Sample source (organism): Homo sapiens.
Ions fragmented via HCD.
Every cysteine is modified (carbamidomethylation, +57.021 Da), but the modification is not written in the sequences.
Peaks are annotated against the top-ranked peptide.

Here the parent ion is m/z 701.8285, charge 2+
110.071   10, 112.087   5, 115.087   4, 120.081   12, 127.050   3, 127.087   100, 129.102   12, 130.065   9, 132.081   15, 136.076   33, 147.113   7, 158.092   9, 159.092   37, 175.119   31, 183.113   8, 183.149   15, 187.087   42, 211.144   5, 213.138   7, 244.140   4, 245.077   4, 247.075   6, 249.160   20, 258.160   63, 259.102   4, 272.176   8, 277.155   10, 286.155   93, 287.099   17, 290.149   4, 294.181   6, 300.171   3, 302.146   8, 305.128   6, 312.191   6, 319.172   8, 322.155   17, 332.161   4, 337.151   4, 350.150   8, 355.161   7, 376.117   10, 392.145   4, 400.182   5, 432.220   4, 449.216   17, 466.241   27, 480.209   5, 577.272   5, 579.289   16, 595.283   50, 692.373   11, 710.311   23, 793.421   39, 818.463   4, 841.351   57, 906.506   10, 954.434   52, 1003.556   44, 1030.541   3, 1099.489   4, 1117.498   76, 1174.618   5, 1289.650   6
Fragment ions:
y(1)	175.119
y(3)	319.172
y(4)	466.241
y(5)	595.283
y(6)	710.311
y(7)	841.351
y(8)	954.434
y(9)	1117.498
b(2)	286.155
b(3)	449.216
y(1)-NH3	158.092
y(2)-H2O	244.140
y(3)-NH3	302.146
y(5)-H2O	577.272
y(9)-H2O	1099.489
a(2)	258.160
internal-DE	245.077
internal-MD	247.075
internal-YI-CO	249.160
internal-YI	277.155
internal-WY-CO	322.155
internal-WY	350.150
internal-MDE	376.117
internal-DEF	392.145
immonium R-NH3	112.087
immonium F	120.081
immonium Y	136.076
immonium W	159.092
Suggested sequence: VWYIMDEFGSR
Certainty: confident
Modifications: none
Molecular formula: C65H91N15O18S
Theoretical neutral mass: 1401.6387 Da
Error: +2.7 ppm
Matched intensity: 60%
Bond coverage: 8 of 10
Protein: Tubulin--tyrosine ligase-like protein 12 (TTLL12, Q14166)
Residues: 190-200
Measured neutral mass: 1401.642 Da
Stretches of unproven order: V1-W2, G9-S10